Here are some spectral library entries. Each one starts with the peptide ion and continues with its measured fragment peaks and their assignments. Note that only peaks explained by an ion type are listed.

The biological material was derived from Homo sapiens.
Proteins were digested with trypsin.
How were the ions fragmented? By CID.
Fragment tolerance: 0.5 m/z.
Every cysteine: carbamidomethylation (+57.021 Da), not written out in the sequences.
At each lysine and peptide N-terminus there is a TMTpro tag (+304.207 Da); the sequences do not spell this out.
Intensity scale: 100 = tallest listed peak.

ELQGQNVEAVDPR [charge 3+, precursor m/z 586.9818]
537.29 [100] [b7(2+)]
686.36 [60] [y6]
686.84 [52] [b10(2+)]
272.19 [50] [y2]
387.17 [33] [y3]
637.34 [33] [b9(2+)]
557.32 [20] [y5]
487.74 [16] [b6(2+)]
486.31 [13] [y4]
675.45 [13] [b3]
602.32 [10] [b8(2+)]
388.18 [8] [y3 isotope]
785.44 [8] [y7]
860.50 [7] [b5]
558.33 [7] [y5 isotope]
547.33 [6] [b2]
899.46 [5] [y8]
434.28 [5] [b1]
676.41 [5] [b3 isotope]
393.30 [4] [y7(2+)]
900.55 [4] [y8 isotope]
974.57 [4] [b6]
861.51 [4] [b5 isotope]
487.18 [3] [y4 isotope]
1073.63 [3] [b7]
542.76 [3] [y10(2+)]
744.39 [3] [b11(2+)]
514.30 [3] [y9(2+)]
Conf.: 0.99

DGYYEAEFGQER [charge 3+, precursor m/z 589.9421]
489.30 [100] [y4]
566.72 [99] [b7(2+)]
636.29 [89] [y5]
502.24 [79] [b6(2+)]
640.26 [70] [b8(2+) or b3]
466.72 [40] [b5(2+)]
765.31 [32] [y6]
932.41 [30] [b5]
637.28 [23] [y5 isotope]
490.23 [23] [y4 isotope]
836.42 [21] [y7]
803.37 [20] [b4]
1132.52 [20] [b7]
432.21 [17] [y3]
933.42 [14] [b5 isotope]
668.73 [13] [b9(2+)]
304.14 [11] [y2]
418.69 [11] [y7(2+)]
583.90 [11] [p-H2O(3+)]
797.36 [11] [b11(2+)]
766.34 [10] [y6 isotope]
1003.44 [10] [b6]
1133.46 [9] [b7 isotope]
472.17 [8] [y4-NH3]
804.35 [7] [b4 isotope]
Conf.: 0.99

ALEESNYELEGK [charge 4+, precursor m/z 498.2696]
489.32 [100] [b2]
508.36 [71] [y2]
254.70 [47] [y2(2+)]
620.78 [36] [b8(2+)]
677.33 [30] [b9(2+)]
451.30 [29] [y1]
741.81 [18] [b10(2+)]
618.38 [18] [b3]
319.19 [15] [y3(2+)]
686.74 [14] [y9(2+)]
376.23 [13] [b1]
556.27 [12] [b7(2+)]
637.36 [11] [y3]
522.26 [11] [y6(2+)]
509.34 [10] [y2 isotope]
375.73 [9] [y4(2+)]
226.20 [9] [y1(2+)]
578.75 [7] [y7(2+)]
747.40 [6] [b4]
Conf.: 0.99